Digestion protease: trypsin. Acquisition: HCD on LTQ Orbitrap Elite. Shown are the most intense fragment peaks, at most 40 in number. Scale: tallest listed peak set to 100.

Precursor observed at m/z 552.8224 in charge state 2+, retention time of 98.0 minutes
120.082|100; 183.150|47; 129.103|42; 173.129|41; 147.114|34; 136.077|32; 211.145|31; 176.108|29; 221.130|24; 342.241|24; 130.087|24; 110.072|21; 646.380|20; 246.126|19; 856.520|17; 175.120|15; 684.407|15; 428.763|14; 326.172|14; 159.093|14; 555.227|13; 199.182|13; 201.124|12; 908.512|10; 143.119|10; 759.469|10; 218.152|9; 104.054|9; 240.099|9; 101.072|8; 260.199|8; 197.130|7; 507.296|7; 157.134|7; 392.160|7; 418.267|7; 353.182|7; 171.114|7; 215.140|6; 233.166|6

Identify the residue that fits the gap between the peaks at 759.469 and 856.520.
Peak-to-peak difference 97.051; matches proline (P), residue mass 97.053.

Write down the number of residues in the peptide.
It has 10 residues.

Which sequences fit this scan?
FTPIDISAIK
P(correct): 99%

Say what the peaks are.
120.082,immonium F
129.103,y1-H2O
130.087,y1-NH3
147.114,y1
221.130,a2
260.199,y2
326.172,internal PID
418.267,y4
428.763,y8^2
646.380,y6
759.469,y7
856.520,y8

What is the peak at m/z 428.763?
That's y8^2 at m/z 428.763, in other words the last 8 residues (PIDISAIK), charge 2+.

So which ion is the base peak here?
The signal at m/z 120.082 corresponds to immonium F, namely the immonium ion of phenylalanine.